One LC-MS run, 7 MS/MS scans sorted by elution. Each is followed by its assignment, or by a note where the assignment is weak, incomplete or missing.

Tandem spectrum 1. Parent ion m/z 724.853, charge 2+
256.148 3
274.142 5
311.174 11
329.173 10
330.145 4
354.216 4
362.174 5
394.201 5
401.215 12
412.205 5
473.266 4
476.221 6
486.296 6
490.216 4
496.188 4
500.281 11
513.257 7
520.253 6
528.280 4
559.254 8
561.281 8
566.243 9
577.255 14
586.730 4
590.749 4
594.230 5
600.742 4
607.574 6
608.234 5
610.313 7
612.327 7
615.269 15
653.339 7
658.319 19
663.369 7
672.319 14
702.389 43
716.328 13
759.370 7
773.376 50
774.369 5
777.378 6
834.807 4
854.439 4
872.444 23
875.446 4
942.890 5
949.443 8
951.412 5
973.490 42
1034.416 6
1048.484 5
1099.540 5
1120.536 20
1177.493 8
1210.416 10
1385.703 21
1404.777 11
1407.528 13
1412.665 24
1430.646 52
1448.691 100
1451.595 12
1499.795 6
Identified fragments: 311.17 [b(4)-H2O] | 362.17 [internal TLM(ox)] | 401.22 [y(3)] | 476.22 [b(5)] | 500.28 [y(4)] | 559.25 [b(6)-H2O] | 577.26 [b(6)] | 658.32 [b(7)-H2O] | 672.32 [y(6)] | 759.37 [b(8)-H2O] | 773.38 [y(7)] | 777.38 [b(8)] | 854.44 [y(8)-H2O] | 872.44 [y(8)] | 949.44 [b(10)] | 973.49 [y(9)] | 1048.48 [b(11)] | 1120.54 [y(10)] | 1448.69 [precursor]
Potential peptides: {"GGTLM(ox)TVTGDVEPR": "99%"}
Theoretical neutral mass: 1447.6977 Da | Share of listed intensity explained: 48% | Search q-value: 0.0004 | Organism: Mus musculus

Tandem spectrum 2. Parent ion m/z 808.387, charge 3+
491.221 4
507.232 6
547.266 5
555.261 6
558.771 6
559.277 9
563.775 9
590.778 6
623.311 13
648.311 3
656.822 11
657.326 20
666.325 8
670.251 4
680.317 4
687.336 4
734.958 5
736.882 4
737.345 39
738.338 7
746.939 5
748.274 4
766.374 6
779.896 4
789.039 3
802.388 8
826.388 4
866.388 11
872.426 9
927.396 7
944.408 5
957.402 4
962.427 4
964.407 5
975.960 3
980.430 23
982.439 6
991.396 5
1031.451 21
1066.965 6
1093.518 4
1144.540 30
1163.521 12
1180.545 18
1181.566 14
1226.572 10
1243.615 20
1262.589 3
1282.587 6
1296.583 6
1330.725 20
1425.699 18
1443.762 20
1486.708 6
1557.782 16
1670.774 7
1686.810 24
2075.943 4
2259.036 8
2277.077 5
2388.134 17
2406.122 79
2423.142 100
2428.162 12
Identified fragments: 507.23 [b(9)-H2O 2+] | 547.27 [y(10) 2+] | 563.78 [b(10)-H2O 2+] | 590.78 [y(11) 2+] | 623.31 [y(5)] | 656.82 [b(12)-H2O 2+] | 657.33 [b(12)-NH3 2+] | 680.32 [y(6)] | 687.34 [b(6)] | 737.35 [y(7)] | 802.39 [precursor-H2O 3+] | 866.39 [y(8)] | 872.43 [b(16) 2+] | 927.40 [b(8)-NH3] | 962.43 [y(9)-H2O] | 980.43 [y(9)] | 1031.45 [b(9)] | 1093.52 [y(10)] | 1144.54 [b(10)] | 1163.52 [y(11)-NH3] | 1180.55 [y(11)] | 1226.57 [b(11)-NH3] | 1243.62 [b(11)] | 1262.59 [y(12)-NH3] | 1425.70 [b(13)-H2O] | 1557.78 [b(14)] | 1686.81 [b(15)] | 2259.04 [b(21)-H2O] | 2277.08 [b(21)] | 2423.14 [precursor]
Potential peptides: {"SLDKENQESLVSLNEGGM(ox)ETVK": "99%"}
Theoretical neutral mass: 2422.1533 Da | Share of listed intensity explained: 61% | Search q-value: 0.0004 | Organism: Mus musculus

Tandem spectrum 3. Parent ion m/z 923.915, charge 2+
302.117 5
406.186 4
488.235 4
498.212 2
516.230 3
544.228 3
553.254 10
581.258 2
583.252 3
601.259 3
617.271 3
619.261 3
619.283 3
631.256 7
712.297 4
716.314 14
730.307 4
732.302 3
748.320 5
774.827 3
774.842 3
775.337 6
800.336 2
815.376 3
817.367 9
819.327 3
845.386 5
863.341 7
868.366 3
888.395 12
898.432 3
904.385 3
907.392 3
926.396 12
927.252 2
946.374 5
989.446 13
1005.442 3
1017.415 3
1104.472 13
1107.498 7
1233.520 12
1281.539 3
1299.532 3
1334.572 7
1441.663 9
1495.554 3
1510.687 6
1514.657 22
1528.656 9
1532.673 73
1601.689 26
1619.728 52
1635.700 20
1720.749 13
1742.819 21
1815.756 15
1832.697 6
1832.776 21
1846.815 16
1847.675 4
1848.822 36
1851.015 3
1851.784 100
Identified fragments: 406.19 [y(3)] | 732.30 [y(5)] | 1441.66 [b(13)] | 1514.66 [y(13)-H2O] | 1532.67 [y(13)] | 1601.69 [b(14)] | 1619.73 [y(14)]
Potential peptides: {"LNSVTPEDTGTYYC(cam)AR": "80%"}

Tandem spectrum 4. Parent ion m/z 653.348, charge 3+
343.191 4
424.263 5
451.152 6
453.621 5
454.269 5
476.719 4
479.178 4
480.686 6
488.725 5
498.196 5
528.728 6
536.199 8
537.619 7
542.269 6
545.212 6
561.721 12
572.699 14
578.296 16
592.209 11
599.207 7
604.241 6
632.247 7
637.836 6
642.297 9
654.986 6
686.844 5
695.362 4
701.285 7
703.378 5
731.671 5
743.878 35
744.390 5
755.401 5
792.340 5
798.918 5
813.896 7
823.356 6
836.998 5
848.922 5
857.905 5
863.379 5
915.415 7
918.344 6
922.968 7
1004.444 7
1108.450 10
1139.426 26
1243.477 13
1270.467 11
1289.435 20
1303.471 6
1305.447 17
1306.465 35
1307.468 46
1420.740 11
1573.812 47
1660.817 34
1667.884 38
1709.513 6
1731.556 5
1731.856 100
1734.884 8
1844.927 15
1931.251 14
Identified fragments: 454.27 [b(5)-H2O] | 637.84 [y(11) 2+] | 686.84 [y(12)-NH3 2+] | 695.36 [y(12) 2+] | 743.88 [y(13) 2+] | 857.91 [y(16)-NH3 2+] | 922.97 [y(17) 2+] | 1573.81 [y(14)] | 1660.82 [y(15)] | 1731.86 [y(16)] | 1844.93 [y(17)]
Potential peptides: {"IIASSPDM(ox)DLPTVSALRR": "90%"}
Theoretical neutral mass: 1957.0303 Da | Share of listed intensity explained: 34% | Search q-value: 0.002 | Organism: Mus musculus

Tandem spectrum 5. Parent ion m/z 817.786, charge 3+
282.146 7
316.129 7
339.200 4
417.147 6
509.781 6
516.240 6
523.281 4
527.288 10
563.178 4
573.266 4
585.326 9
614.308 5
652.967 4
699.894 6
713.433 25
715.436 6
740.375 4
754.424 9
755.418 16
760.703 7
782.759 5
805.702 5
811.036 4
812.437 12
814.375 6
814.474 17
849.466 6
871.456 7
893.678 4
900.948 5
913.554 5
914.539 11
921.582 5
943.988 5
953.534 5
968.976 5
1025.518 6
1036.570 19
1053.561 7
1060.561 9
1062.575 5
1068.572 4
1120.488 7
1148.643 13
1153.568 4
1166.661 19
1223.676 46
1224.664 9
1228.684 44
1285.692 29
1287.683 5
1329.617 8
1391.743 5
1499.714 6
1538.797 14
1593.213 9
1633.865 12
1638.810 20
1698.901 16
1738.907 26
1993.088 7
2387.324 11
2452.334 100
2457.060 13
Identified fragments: 339.20 [internal AGLP] | 527.29 [b(11) 2+] | 699.89 [y(14) 2+] | 713.43 [y(7)] | 754.42 [b(8)] | 814.47 [y(8)] | 849.47 [y(17) 2+] | 913.55 [y(9)] | 1053.56 [b(11)] | 1060.56 [y(10)] | 1148.64 [b(12)-H2O] | 1166.66 [b(12)] | 1223.68 [b(13)] | 1228.68 [y(12)] | 1285.69 [y(13)] | 1391.74 [b(15)] | 1538.80 [b(16)] | 1738.91 [b(18)]
Potential peptides: {"RPASTAGLPTTLGPAM(ox)VTPGVATIR": "90%"}
Theoretical neutral mass: 2450.3315 Da | Share of listed intensity explained: 40% | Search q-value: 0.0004 | Organism: Mus musculus

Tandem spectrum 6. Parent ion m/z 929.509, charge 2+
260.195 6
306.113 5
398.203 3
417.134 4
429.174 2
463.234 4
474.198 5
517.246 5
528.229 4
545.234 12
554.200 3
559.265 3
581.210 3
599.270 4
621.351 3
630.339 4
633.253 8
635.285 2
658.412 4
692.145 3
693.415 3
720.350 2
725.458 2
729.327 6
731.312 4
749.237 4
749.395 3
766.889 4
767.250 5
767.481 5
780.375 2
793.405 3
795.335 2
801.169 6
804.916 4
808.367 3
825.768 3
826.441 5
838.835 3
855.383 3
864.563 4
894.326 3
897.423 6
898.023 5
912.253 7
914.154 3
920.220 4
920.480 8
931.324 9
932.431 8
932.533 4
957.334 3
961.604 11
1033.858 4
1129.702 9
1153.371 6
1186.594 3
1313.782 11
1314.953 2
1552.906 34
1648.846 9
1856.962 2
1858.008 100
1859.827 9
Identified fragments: 260.20 [y(2)] | 306.11 [b(3)] | 474.20 [b(5)] | 517.25 [a(6)] | 545.23 [b(6)] | 729.33 [b(8)] | 808.37 [b(9)-H2O] | 864.56 [y(8)] | 897.42 [b(10)] | 961.60 [y(9)] | 1129.70 [y(11)] | 1313.78 [y(13)] | 1552.91 [y(16)] | 1858.01 [precursor]
Potential peptides: {"M(ox)ASPAAPSPAPPPISPIIK": "90%"}
Theoretical neutral mass: 1857.0070 Da | Share of listed intensity explained: 51% | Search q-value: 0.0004 | Organism: Mus musculus

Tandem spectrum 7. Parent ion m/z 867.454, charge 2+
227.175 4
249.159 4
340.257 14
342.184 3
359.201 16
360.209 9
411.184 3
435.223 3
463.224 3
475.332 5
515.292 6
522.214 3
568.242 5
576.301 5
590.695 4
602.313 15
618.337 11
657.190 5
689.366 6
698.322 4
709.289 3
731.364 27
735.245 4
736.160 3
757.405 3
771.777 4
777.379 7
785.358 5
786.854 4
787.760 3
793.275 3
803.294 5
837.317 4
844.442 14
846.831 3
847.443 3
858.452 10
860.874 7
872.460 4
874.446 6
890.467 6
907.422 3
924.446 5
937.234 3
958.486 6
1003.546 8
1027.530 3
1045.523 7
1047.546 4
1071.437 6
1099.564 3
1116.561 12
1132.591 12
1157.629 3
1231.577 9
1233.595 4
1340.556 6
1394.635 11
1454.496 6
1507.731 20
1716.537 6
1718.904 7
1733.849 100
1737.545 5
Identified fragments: 227.18 [b(2)] | 340.26 [b(3)] | 602.31 [b(5)] | 858.45 [precursor-H2O 2+] | 958.49 [b(8)] | 1132.59 [y(10)] | 1394.64 [y(12)] | 1507.73 [y(13)]
Potential peptides: {"ILLM(ox)DNNKLNSLDSK": "90%"}
Theoretical neutral mass: 1732.9029 Da | Share of listed intensity explained: 18% | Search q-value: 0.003 | Organism: Mus musculus

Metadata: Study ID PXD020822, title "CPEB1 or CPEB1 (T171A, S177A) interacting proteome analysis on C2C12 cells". Taxon: Mus musculus. The sample: strain: C2C12; material: myoblast cells; treatment: mVenus antibody immunoprecipitation; time: 48 hours after transfection; medium: DMEM with 10% fetal bovine serum. Protease used: trypsin. The mass spectrometer used for acquisition was timsTOF Pro.